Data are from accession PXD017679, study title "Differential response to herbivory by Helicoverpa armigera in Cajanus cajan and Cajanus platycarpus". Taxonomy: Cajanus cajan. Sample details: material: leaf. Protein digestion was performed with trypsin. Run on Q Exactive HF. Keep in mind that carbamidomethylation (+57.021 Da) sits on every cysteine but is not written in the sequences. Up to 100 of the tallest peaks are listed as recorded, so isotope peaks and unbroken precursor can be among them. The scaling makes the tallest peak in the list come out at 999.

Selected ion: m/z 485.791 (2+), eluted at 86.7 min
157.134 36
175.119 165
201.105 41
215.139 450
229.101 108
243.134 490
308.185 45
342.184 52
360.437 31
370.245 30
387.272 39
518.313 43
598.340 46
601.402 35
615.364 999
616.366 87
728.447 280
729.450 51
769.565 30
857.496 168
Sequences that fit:
1. IEIPMLVR, confident
Elemental formula: C44H79N11O11S
Calculated mass: 969.5681 Da
Intensity explained: 96%
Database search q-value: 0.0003
Identified fragments:
y1 175.12
int. PM-28 201.11
a2 215.14
int. PM 229.10
b2 243.13
y5^2+ 308.19
int. IPM 342.18
y3-17 370.25
y3 387.27
y4 518.31
y5-17 598.34
y5 615.36
y5 iso1 616.37
y6 728.45
y6 iso1 729.45
y7 857.50